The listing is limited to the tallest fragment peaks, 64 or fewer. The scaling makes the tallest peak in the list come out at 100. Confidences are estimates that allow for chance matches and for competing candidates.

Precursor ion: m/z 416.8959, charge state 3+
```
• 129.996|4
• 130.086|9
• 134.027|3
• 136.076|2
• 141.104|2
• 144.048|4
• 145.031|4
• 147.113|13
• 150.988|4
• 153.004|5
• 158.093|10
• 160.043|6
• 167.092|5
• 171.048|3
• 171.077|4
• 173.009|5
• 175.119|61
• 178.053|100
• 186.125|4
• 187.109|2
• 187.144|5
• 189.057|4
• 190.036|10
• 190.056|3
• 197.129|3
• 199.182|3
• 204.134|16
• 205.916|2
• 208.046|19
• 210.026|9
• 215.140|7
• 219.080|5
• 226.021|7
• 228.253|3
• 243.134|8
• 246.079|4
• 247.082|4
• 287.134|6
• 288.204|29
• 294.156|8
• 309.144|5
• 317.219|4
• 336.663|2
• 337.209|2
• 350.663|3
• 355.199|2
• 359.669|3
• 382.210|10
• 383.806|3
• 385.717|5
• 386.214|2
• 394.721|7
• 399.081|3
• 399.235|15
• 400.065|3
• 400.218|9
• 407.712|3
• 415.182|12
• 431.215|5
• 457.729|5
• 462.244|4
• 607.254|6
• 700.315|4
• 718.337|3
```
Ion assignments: y1-NH3 at 130.086, y1 at 147.113, y2-H2O at 186.125, y2-NH3 at 187.109, y2 at 204.134, b2 at 294.156, b5 2+ at 309.144, y3 at 317.219, b6-H2O 2+ at 350.663, b6 2+ at 359.669, b3 at 431.215, b8-H2O 2+ at 457.729, b6-H2O at 700.315
What it could be: {"(+57.02)-VHHEGTLTIGK": "uncertain, 45%", "VH(+57.02)HEGTLTIGK": "outside chance, 25%"}
Same sequence; the site is what is uncertain.

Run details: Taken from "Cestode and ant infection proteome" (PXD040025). Organism(s): Temnothorax nylanderi. Digestion was done with trypsin. Note that the data were acquired on Q Exactive HF with HCD fragmentation.